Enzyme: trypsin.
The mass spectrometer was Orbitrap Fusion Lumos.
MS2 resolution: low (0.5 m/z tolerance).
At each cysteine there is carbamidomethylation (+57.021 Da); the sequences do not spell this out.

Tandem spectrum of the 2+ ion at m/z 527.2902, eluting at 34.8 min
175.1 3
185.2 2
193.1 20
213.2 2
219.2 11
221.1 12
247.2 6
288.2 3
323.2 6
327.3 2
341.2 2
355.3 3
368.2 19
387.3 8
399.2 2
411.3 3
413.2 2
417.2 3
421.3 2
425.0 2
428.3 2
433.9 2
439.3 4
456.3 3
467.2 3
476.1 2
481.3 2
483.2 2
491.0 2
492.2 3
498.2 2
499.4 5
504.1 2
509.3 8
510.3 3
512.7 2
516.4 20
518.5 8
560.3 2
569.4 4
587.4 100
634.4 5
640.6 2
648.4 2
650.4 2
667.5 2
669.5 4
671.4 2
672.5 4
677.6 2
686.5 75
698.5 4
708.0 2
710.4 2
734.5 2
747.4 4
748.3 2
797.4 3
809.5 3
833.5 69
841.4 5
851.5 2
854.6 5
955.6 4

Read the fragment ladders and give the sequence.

With a charge of 2+, the precursor at m/z 527.2902 amounts to 1052.566 Da as a neutral molecule.

With water plus a proton (19.018) as the starting point, the y ladder from the C-terminus reads:
y1 175.1: +156.1 = R
y2 288.2: +113.1 = L/I
y3 387.3: +99.1 = V
y4 516.4: +129.1 = E
y5 587.4: +71.0 = A
y6 686.5: +99.1 = V
y7 833.5: +147.0 = F
Going from the last y ion to the whole peptide (MH+): 220.1 = a gap that may be G + Y (this step gives no order)

Reading the b ions from the N-terminus, with a proton (1.007) as the start:
b2 221.1: +220.1 = a gap that may be G + Y (this step gives no order)
b3 368.2: +147.1 = F
b4 467.2: +99.0 = V
b6 667.5: +200.3 = a gap that may be A + E, or L/I + S, or T + V (this step gives no order)
Delta (MH+ - H2O - last b): 368.1 = a stretch that the mass alone does not identify

Together the steps give [220.1]FVAEVLR, with each open stretch written as its mass. Mass does not tell L from I, so L stands for either.

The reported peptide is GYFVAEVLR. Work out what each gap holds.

- GY: calculated 220.085, observed 220.1
Calculated mass 1052.565 Da; observed 1052.566 Da.

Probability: 0.99
Fragment annotation: {"175.1": "y1 +R", "288.2": "y2 +L", "387.3": "y3 +V", "516.4": "y4 +E", "587.4": "y5 +A", "686.5": "y6 +V", "833.5": "y7 +F", "417.2": "y7(2+)", "221.1": "b2 +GY", "368.2": "b3 +F", "467.2": "b4 +V", "667.5": "b6 +AE", "498.2": "y4-H2O", "569.4": "y5-H2O", "193.1": "a2", "439.3": "a4", "851.5": "a8"}